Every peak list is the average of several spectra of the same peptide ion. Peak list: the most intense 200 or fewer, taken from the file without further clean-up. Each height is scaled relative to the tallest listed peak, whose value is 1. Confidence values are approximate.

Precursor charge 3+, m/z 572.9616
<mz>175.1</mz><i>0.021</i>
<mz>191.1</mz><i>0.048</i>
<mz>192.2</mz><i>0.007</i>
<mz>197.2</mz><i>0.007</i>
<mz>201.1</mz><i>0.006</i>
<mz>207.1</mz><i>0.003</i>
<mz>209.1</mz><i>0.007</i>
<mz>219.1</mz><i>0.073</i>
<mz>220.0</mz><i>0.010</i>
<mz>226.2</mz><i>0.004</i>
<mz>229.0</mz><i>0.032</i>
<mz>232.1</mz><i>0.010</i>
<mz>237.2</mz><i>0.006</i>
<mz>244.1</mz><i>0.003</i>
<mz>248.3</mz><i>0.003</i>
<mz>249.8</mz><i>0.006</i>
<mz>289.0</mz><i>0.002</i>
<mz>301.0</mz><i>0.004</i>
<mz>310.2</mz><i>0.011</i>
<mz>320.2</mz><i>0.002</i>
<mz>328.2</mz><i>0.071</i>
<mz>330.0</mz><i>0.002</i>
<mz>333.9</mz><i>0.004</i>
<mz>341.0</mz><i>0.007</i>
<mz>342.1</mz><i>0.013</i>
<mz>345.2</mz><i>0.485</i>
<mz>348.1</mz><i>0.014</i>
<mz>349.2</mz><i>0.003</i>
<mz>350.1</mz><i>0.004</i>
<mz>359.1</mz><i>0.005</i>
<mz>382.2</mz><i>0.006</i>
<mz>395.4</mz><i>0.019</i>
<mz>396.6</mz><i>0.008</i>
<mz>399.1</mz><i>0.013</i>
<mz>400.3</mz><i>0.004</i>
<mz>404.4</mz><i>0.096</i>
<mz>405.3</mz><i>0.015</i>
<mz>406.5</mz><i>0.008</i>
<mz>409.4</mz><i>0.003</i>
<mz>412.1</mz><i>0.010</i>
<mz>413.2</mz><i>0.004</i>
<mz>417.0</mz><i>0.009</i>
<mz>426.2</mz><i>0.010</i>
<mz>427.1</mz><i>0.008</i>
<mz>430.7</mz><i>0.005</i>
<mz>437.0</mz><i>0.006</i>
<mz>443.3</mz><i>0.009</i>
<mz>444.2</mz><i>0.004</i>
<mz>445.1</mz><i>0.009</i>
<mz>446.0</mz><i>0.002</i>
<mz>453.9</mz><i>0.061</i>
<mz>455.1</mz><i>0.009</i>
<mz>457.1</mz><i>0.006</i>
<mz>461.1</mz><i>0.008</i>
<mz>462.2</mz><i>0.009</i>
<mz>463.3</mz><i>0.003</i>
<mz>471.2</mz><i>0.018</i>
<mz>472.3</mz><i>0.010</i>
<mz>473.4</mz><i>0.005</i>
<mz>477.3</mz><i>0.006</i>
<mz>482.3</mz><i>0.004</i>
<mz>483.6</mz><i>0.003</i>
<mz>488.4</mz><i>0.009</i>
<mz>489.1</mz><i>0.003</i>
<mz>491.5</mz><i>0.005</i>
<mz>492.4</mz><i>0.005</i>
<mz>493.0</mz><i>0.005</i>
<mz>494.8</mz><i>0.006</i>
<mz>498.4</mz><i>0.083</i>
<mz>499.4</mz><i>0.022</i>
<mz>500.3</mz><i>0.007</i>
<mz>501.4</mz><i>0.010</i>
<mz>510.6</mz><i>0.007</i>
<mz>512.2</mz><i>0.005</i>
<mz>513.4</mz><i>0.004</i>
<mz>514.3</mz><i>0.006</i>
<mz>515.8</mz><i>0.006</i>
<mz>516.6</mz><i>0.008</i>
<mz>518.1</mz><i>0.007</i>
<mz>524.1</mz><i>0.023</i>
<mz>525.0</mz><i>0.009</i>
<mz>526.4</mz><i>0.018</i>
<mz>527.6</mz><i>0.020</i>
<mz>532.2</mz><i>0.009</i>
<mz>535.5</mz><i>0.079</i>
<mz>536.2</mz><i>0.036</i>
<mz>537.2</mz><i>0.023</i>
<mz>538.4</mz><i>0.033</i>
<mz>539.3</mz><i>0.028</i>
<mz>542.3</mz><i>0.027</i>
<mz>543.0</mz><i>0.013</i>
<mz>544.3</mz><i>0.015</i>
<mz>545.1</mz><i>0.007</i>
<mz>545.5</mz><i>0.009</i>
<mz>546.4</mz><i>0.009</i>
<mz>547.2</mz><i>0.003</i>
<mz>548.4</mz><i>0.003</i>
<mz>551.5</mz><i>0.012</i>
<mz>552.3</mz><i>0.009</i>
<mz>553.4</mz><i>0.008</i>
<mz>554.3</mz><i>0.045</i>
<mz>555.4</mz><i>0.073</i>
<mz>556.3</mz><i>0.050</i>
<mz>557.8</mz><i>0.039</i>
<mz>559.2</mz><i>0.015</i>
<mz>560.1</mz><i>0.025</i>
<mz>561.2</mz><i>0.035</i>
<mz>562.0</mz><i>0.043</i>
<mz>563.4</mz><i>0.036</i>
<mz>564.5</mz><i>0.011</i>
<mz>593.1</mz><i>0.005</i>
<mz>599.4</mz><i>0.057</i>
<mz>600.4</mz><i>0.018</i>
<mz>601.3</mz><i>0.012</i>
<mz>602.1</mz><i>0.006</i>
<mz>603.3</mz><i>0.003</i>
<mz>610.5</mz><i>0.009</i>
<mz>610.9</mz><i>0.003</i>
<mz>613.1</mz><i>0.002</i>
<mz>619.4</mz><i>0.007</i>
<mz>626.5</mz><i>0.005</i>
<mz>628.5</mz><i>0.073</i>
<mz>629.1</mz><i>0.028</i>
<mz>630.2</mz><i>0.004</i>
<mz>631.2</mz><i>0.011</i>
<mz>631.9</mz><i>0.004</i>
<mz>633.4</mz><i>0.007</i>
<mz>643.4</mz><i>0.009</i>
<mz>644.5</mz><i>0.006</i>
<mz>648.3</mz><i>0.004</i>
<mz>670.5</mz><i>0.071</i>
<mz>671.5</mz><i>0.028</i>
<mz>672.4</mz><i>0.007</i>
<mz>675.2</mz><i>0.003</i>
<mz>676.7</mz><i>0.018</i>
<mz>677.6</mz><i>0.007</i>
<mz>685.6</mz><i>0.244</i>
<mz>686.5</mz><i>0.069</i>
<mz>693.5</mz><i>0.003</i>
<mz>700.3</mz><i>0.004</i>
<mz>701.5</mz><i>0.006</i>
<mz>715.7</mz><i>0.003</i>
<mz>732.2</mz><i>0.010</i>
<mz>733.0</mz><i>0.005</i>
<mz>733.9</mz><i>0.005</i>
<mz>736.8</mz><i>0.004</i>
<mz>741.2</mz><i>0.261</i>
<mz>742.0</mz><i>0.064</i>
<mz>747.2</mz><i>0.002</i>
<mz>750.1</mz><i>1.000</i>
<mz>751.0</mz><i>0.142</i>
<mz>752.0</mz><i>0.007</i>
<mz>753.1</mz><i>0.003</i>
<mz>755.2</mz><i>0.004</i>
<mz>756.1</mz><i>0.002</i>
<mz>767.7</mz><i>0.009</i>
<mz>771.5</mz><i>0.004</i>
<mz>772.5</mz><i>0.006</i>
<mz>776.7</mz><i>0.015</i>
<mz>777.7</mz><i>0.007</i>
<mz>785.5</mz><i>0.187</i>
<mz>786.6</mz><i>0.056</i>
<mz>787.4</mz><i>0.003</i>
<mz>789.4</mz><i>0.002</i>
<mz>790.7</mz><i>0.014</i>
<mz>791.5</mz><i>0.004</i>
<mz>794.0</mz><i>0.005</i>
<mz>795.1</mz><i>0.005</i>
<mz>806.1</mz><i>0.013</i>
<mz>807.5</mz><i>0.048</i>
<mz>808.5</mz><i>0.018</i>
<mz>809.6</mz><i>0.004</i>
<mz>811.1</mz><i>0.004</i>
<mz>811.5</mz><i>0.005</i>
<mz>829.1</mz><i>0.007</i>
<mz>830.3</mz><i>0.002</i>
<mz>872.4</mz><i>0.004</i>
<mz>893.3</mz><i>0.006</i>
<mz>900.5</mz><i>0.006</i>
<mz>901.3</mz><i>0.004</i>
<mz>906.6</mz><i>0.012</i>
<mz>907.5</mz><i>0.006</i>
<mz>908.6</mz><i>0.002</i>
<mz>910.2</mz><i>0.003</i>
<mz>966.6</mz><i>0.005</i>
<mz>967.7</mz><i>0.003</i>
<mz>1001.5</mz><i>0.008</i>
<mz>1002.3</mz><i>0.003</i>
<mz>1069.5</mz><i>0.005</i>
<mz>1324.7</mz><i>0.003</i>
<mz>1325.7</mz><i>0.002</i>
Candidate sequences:
- FAENDAYVHATPLIR | 99%
Share of listed intensity explained: 51%
Bonds covered: 11 of 14
Protein match: Dihydrolipoyllysine-residue acetyltransferase component of pyruvate dehydrogenase complex (aceF, P06959)
Location: 320-334
Assigned peaks: 175.1 -> y1, 191.1 -> a2, 219.1 -> b2, 404.4 -> y7(2+), 453.9 -> y8(2+), 498.4 -> y4, 499.4 -> y4+i, 535.5 -> y9(2+), 562.0 -> y10-H2O(2+), 599.4 -> y5, 600.4 -> y5+i, 628.5 -> y11(2+), 670.5 -> y6, 671.5 -> y6+i, 685.6 -> y12(2+), 741.2 -> y13-H2O(2+) or y13-NH3(2+), 750.1 -> y13(2+), 785.5 -> y14(2+), 807.5 -> y7, 808.5 -> y7+i

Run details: The biological source of the sample is Escherichia coli. Tandem mass spectra were obtained by CID. Expect fragment mass errors of up to 0.5 m/z.